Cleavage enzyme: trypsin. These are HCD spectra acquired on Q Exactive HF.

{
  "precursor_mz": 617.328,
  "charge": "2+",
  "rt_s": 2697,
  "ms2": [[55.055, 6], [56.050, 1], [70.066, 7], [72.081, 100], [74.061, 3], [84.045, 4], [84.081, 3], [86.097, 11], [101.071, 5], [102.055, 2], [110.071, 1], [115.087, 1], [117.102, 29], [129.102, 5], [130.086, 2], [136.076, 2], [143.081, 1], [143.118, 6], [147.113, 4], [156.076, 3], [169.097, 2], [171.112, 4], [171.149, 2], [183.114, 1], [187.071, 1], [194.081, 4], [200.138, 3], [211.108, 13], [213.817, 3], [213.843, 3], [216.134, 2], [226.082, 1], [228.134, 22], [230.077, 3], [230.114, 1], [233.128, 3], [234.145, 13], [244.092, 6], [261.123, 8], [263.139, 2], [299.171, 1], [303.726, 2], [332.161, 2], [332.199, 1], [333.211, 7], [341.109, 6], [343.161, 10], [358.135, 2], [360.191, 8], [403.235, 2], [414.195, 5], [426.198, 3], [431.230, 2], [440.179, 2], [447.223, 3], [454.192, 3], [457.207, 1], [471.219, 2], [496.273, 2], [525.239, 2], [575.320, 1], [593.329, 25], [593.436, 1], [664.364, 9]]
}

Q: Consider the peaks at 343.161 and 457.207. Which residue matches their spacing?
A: A difference of 114.046 is observed; it matches asparagine (N), residue mass 114.043.

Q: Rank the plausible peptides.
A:
1. VQDNLAPYVSK [99%]

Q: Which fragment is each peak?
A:
| m/z | ion |
|---|---|
| 70.066 | immonium P |
| 72.081 | immonium V |
| 84.045 | immonium Q-NH3 |
| 84.081 | immonium K-NH3 |
| 86.097 | immonium L/I |
| 101.071 | immonium Q |
| 129.102 | y(1)-H2O |
| 130.086 | y(1)-NH3 |
| 136.076 | immonium Y |
| 147.113 | y(1) |
| 169.097 | internal AP |
| 200.138 | a(2) |
| 211.108 | b(2)-NH3 |
| 216.134 | y(2)-H2O |
| 228.134 | b(2) |
| 230.077 | internal DN |
| 233.128 | internal PY-CO |
| 234.145 | y(2) |
| 244.092 | internal QD |
| 261.123 | internal PY |
| 263.139 | internal YV |
| 299.171 | internal NLA |
| 332.161 | internal APY |
| 333.211 | y(3) |
| 343.161 | b(3) |
| 358.135 | internal QDN |
| 360.191 | internal PYV |
| 414.195 | internal DNLA |
| 431.230 | internal APYV |
| 440.179 | b(4)-NH3 |
| 447.223 | internal PYVS |
| 457.207 | b(4) |
| 471.219 | internal QDNL |
| 496.273 | y(4) |
| 575.320 | y(5)-H2O |
| 593.329 | y(5) |
| 664.364 | y(6) |

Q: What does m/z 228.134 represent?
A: At m/z 228.134 the ion is b(2), which denotes the first 2 residues (VQ), charge 1+.

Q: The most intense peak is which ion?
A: m/z 72.081 represents immonium V, namely the immonium ion of valine.